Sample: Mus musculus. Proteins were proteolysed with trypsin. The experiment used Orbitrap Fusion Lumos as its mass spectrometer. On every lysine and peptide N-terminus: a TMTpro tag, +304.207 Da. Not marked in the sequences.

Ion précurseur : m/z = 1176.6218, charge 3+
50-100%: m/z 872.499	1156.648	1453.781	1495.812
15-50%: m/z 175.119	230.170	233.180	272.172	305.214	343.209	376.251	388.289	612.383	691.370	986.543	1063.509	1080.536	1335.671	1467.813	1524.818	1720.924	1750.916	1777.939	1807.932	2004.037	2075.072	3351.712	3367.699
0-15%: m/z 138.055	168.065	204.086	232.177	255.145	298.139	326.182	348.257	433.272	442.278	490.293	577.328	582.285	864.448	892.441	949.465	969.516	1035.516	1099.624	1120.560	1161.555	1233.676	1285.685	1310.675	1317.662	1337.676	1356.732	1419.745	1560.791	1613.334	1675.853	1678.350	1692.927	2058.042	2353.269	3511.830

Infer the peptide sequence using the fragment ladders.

The 3+ precursor ion, m/z 1176.6218, has neutral mass 3526.844 Da.

y ladder as read from the C-terminus, with water plus a proton (19.018) as the base:
y1 175.119: +156.101 = R
y2 272.172: +97.053 = P
y3 343.209: +71.037 = A
y4 442.278: +99.069 = V
y6 612.383: +170.105 = maybe A + V, or G + L/I; order not shown
y8 872.499: +260.116 = maybe L/I + M(+15.99), or P + Y; order not shown
y9 986.543: +114.044 = N
y10 1099.624: +113.081 = L/I
y11 1156.648: +57.024 = G
y12 1285.685: +129.037 = E
y13 1356.732: +71.047 = A
y14 1453.781: +97.049 = P
y15 1524.818: +71.037 = A
y17 1750.916: +226.098 = maybe E + P; order not shown
y18 1807.932: +57.016 = G
Remaining mass between the last y ion and MH+: 1719.92 = a gap, left open

Start at 1.007 (a proton) and follow the b series from the N-terminus:
b1 376.251: +375.244 = A with the terminal +304.21
b2 433.272: +57.021 = G
b3 490.293: +57.021 = G
b4 577.328: +87.035 = S
b5 691.370: +114.042 = N
b 892.441: +201.071 = maybe N + S; order not shown
b 949.465: +57.024 = G
b 1063.509: +114.044 = N
b 1495.812: +432.303 = K(+304.21)
b 1720.924: +225.112 = maybe P + Q; order not shown
b 1777.939: +57.015 = G
b 2004.037: +226.098 = maybe E + P; order not shown
b 2075.072: +71.035 = A

That gives AGGSN(201.071 Da)GNK(225.112 Da)G(226.098 Da)APAEGLN(260.116 Da)(170.105 Da)VAPR; these steps do not settle the rest. L = Leu or Ile.

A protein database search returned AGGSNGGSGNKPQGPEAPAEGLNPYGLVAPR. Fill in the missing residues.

201.071 = GGS (calculated 201.075)
225.112 = PQ (calculated 225.111)
226.098 = PE (calculated 226.095)
260.116 = PY (calculated 260.116)
170.105 = GL (calculated 170.106)
Whole peptide: calculated 3526.841 Da, measured 3526.844.

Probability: 99%
Peaks accounted for: 175.119 = y1, 255.145 = y2-NH3, 272.172 = y2, 298.139 = PEA internal, 305.214 = cleaved tag, 326.182 = y3-NH3, 343.209 = y3, 348.257 = a1, 376.251 = b1, 433.272 = b2, 442.278 = y4, 490.293 = b3, 577.328 = b4, 582.285 = PAEGLN internal, 612.383 = y6, 691.370 = b5, 864.448 = a8, 872.499 = y8, 892.441 = b8, 949.465 = b9, 969.516 = y9-NH3, 986.543 = y9, 1035.516 = a10, 1063.509 = b10, 1099.624 = y10, 1156.648 = y11, 1285.685 = y12, 1356.732 = y13, 1453.781 = y14, 1467.813 = a11, 1495.812 = b11, 1524.818 = y15, 1692.927 = a13, 1720.924 = b13, 1750.916 = y17, 1777.939 = b14, 1807.932 = y18, 2004.037 = b16, 2058.042 = b17-NH3, 2075.072 = b17